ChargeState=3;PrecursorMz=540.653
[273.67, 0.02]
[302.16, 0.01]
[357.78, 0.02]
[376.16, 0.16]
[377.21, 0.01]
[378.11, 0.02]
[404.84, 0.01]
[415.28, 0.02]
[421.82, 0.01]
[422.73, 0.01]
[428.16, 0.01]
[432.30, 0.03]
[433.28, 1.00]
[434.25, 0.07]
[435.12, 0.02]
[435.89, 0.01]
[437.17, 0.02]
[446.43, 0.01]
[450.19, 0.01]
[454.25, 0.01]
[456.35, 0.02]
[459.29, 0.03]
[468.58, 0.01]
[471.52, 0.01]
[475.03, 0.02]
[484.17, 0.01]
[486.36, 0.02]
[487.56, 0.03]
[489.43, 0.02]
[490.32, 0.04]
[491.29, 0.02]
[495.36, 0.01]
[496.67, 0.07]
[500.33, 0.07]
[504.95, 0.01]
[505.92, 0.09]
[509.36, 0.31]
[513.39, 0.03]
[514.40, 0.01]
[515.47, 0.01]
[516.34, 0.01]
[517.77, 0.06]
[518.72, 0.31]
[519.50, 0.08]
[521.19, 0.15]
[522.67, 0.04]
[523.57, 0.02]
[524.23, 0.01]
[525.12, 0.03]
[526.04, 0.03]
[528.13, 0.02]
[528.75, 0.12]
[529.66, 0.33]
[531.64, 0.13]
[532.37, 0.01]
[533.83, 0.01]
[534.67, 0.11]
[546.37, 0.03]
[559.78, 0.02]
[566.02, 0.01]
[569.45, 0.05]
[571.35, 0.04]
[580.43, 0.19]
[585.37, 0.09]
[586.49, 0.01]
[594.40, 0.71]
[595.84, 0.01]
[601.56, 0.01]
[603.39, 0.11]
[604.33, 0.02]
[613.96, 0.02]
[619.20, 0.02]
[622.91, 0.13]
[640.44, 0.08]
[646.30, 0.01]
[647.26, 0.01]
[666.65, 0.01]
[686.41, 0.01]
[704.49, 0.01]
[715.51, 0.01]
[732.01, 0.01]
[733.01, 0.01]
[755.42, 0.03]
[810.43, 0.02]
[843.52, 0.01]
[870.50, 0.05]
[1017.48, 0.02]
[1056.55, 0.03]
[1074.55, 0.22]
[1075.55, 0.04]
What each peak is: 376.16: y5 2+ or y1, 415.28: y2-H2O, 433.28: y2, 434.25: y2 isotope, 456.35: b2, 500.33: b7-H2O 2+, 509.36: b7 2+, 528.75: b8-H2O 2+, 534.67: prec-H2O 3+, 546.37: y3, 569.45: b3, 585.37: y4-H2O or b9-H2O 2+, 594.40: b9 2+, 603.39: y4, 604.33: y4 isotope, 622.91: b10 2+, 640.44: b4, 755.42: b5, 870.50: b6, 1017.48: b7, 1056.55: b8-H2O, 1074.55: b8, 1075.55: b8 isotope
Peptide call: (tmt)-LLLADDM(ox)GLGK(tmt) (very high)
Share of listed intensity explained: 59%; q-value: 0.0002; Protein match: SWI/SNF-related matrix-associated actin-dependent regulator of chromatin subfamily A-like protein 1 (SMARCAL1, Q9NZC9); Residues: 454-464; Species: Homo sapiens; Observed mass: 1618.937 Da; Stretches of unproven order: L1-L2

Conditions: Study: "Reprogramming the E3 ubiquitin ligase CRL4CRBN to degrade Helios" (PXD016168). Derived from Homo sapiens. Proteins were digested with trypsin. MS instrument: Orbitrap Fusion Lumos | fragmentation: CID. The fragment scans are low resolution (about ±0.5 m/z).